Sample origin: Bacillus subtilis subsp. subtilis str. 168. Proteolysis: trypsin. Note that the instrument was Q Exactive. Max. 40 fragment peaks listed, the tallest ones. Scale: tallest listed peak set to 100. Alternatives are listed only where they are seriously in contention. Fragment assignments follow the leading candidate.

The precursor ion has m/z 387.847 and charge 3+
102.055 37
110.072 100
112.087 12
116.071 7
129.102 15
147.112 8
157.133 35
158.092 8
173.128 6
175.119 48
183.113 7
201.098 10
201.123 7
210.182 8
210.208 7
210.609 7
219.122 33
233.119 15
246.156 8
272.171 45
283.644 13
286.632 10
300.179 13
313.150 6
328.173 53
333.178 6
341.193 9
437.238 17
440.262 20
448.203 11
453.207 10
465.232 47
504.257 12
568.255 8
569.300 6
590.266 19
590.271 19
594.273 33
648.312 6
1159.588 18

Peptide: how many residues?
The peptide has 9 residues.

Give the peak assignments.
102.055  immonium E
110.072  immonium H
112.087  immonium R-NH3
158.092  y1-NH3
175.119  y1
233.119  b4^2
300.179  a3
328.173  b3
437.238  a4
448.203  b4-NH3
465.232  b4
504.257  y4-CH4SO
568.255  y4
594.273  b5

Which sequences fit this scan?
RGNHEVM[Oxidation]M[Oxidation]R (0.99)

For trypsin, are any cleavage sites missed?
The sequence shows 1: after R1.

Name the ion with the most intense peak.
m/z 110.072 is identified as immonium H, representing the immonium ion of histidine.

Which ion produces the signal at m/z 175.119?
The signal at m/z 175.119 is annotated y1: the last residue (R), charge 1+.